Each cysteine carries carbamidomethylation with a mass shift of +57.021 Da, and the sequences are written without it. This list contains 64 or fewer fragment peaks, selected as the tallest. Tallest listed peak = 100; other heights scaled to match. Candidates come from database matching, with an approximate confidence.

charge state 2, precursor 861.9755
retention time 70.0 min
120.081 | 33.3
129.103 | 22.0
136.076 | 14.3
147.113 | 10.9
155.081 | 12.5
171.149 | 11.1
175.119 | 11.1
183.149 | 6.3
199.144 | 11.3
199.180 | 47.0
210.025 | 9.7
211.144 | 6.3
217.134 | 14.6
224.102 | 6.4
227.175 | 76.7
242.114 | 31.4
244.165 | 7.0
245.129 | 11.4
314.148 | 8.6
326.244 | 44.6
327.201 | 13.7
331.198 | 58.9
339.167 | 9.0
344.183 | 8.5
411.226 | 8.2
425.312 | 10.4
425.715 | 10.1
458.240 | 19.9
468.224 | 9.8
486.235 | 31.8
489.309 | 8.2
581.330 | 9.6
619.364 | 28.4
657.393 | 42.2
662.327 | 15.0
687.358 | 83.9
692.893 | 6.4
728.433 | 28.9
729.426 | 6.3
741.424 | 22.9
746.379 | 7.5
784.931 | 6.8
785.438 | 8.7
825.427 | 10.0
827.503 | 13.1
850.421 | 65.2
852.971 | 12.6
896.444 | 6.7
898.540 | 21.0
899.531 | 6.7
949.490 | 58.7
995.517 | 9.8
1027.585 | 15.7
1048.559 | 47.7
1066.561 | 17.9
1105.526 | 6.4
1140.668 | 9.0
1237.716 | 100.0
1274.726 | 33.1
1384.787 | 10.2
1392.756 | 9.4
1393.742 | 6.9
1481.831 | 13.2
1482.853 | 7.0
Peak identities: immonium F at 120.08, y1-H2O at 129.10, y1 at 147.11, b2 at 155.08, internal-PL-CO at 183.15, internal-PL at 211.14, internal-PF-CO at 217.13, b3-H2O at 224.10, b3 at 242.11, internal-PF at 245.13, internal-PTK at 327.20, y3 at 331.20, b4 at 339.17, internal-PLEA at 411.23, a5 at 458.24, b5-H2O at 468.22, b5 at 486.24, internal-PLEAVA at 581.33, y12++ at 619.36, y6 at 657.39, y13++ at 692.89, y7 at 728.43, y14++ at 741.42, y15++ at 784.93, y15++ iso1 at 785.44, b8 at 825.43, y8 at 827.50, prec-H2O++ at 852.97, b9 at 896.44, y9 at 898.54, b10 at 995.52, y10 at 1027.59, b11-H2O at 1048.56, b11 at 1066.56, y11 at 1140.67, y12 at 1237.72, y13 at 1384.79, b14 at 1392.76, y14 at 1481.83
Rank 1: PGSPFPLEAVAPTKPSK
Probability: 99%
Elemental formula: C80H127N19O23; Precursor error: +0.7 ppm; Share of listed intensity explained: 57%; Backbone bonds with an ion: 12 of 16; Measured neutral mass: 1721.936 Da; Order not fixed by the main ion series: P1-G2, P12-K14, P15-S16

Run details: The sample is from Homo sapiens. The sample: material: lung tissue; clinical group: adjacent non-malignant lung tissue; method: nanoLC-MS/MS, Q Exactive Plus, data-dependent, label-free. Fragmentation = HCD.